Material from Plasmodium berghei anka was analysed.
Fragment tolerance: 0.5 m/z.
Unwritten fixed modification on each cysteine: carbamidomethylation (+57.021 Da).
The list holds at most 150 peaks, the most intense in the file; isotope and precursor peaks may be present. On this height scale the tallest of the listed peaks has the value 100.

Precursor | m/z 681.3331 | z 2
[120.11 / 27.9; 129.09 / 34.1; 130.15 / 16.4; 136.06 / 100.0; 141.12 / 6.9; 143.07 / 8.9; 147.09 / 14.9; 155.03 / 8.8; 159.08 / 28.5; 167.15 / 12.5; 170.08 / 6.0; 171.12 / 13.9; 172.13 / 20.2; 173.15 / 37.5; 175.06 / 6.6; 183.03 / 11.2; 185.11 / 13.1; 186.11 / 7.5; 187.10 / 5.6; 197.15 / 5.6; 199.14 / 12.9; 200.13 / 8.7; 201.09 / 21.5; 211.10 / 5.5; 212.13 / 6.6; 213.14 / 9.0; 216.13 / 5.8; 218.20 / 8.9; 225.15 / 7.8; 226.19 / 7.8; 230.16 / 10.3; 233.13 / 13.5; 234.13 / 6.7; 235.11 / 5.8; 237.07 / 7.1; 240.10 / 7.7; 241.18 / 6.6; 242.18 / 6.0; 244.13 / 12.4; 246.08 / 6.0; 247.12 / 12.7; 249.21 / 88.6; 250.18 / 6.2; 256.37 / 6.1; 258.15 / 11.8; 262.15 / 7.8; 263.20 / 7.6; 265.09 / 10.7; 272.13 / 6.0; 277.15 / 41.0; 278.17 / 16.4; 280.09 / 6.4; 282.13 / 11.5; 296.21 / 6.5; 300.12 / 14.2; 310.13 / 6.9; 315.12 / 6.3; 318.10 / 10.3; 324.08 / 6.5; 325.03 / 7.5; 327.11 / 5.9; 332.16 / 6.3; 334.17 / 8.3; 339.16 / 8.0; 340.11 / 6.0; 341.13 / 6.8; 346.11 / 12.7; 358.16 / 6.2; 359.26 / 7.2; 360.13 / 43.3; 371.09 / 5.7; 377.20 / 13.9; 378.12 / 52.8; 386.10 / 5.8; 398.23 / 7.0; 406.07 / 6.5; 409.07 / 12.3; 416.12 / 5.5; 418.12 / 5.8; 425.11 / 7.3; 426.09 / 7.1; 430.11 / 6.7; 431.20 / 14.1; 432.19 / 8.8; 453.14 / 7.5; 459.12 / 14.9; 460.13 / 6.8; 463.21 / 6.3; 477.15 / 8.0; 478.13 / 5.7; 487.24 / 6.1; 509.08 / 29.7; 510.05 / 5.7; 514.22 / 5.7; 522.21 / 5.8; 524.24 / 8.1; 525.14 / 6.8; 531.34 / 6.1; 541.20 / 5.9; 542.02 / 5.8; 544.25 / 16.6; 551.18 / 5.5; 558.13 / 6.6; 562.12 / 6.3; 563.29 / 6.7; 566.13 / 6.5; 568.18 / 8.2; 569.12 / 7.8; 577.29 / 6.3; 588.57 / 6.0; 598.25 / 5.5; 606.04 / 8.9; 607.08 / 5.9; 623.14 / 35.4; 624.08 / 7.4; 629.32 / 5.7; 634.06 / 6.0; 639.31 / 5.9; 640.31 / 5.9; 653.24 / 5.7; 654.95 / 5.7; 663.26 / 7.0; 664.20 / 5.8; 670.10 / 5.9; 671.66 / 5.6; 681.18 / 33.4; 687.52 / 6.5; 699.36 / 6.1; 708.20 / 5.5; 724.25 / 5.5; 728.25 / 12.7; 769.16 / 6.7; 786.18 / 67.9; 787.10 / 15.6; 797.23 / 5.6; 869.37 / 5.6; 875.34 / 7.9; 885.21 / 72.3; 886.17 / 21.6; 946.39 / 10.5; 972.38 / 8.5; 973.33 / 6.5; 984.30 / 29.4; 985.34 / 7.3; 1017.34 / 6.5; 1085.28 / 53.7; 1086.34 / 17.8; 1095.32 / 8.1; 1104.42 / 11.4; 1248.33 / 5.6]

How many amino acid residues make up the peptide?
Length: 11 residues.

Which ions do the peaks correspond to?
147.09 [y1] | 218.20 [y2] | 509.08 [y4] | 623.14 [y5] | 786.18 [y6] | 885.21 [y7] | 1085.28 [y9] | 277.15 [b2] | 477.15 [b4] | 129.09 [y1-18] | 201.09 [y2-17] | 606.04 [y5-17] | 769.16 [y6-17] | 459.12 [b4-18] | 558.13 [b5-18] | 249.21 [a2] | 360.13 [y3-18 or b3-18] | 378.12 [y3 or b3] | 984.30 [y8 or b8] | 136.06 [Y immonium] | 510.05 [y4 13C] | 624.08 [y5 13C] | 787.10 [y6 13C] | 886.17 [y7 13C] | 1086.34 [y9 13C]

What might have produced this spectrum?
LYTVVYNMCAK
Confidence in the match: 99%

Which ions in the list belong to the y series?
y1, y2, y4, y5, y6, y7 and y9.

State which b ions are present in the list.
b2 and b4.

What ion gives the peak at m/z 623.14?
That peak, m/z 623.14, is y5: the last 5 residues (NMCAK), charge 1+.